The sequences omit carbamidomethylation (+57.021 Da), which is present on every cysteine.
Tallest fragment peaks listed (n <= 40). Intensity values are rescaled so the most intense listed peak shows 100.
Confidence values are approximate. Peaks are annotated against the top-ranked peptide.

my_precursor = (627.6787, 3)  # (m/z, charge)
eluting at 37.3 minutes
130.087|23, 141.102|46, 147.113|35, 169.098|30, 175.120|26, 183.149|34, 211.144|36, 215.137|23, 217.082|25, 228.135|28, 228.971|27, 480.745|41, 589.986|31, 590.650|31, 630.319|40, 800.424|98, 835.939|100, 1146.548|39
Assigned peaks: 147.11 -> y1 +K; 480.75 -> y9++; 1146.55 -> y11 +AD; 630.32 -> y12++ +I; 800.42 -> y16++; 835.94 -> y17++ +A; 589.99 -> y18+++ +P; 211.14 -> b2 +LP; 130.09 -> y1-NH3; 183.15 -> a2; 141.10 -> PA-CO internal; 169.10 -> PA internal; 228.14 -> GGL internal
Top candidate: LPAGGLLIADDRNVGANSK
Confidence: fairly confident, 90%
Error: +1.4 ppm
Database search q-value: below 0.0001
Protein's organism: Caulobacter vibrioides
Measured neutral mass: 1880.014 Da

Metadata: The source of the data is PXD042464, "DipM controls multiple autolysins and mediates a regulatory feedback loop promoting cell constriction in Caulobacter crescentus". The biological source of the sample is Caulobacter vibrioides. The study maps protein interaction partners of the cell-division regulator DipM and its autolysin targets in Caulobacter crescentus by crosslinking co-immunoprecipitation and mass spectrometry. These runs belong to the SdpA-FLAG bait experiment, in which the FLAG-tagged lytic transglycosylase SdpA is compared with an untagged SdpA control strain. Conditions of this sample: strain: NA1000 derivative; material: cells; extract: anti-FLAG co-immunoprecipitation after formaldehyde crosslinking. Digestion enzyme: trypsin. Instrument: Q Exactive Plus (fragmentation by HCD).